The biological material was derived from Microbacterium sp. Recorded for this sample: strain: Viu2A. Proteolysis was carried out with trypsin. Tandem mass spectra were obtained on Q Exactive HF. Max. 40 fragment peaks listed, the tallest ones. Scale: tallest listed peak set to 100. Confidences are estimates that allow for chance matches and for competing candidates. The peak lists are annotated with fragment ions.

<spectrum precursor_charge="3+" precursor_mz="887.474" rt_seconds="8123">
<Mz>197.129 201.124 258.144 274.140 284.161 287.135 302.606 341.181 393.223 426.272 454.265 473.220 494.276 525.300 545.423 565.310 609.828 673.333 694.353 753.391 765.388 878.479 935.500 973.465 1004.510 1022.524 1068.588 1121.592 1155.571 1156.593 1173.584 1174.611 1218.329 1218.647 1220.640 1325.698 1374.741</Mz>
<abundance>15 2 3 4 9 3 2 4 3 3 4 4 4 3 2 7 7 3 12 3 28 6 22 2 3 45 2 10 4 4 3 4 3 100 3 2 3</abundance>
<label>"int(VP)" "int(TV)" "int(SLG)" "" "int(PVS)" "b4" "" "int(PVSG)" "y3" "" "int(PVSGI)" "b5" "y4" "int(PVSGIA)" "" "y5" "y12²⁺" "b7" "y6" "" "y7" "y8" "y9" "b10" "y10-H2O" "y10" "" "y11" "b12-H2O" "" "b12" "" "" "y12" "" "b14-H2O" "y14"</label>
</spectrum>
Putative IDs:
1. GTGAWTVQTALSLGVPVSGIAEATFAR (99%)
Elemental formula: C119H190N32O37
Explained intensity: 91%
Observed mass: 2659.400 Da
Order not fixed by the main ion series: G1-A4, T6-V7, Q8-A10, L11-S12, G14-V15, F25-R27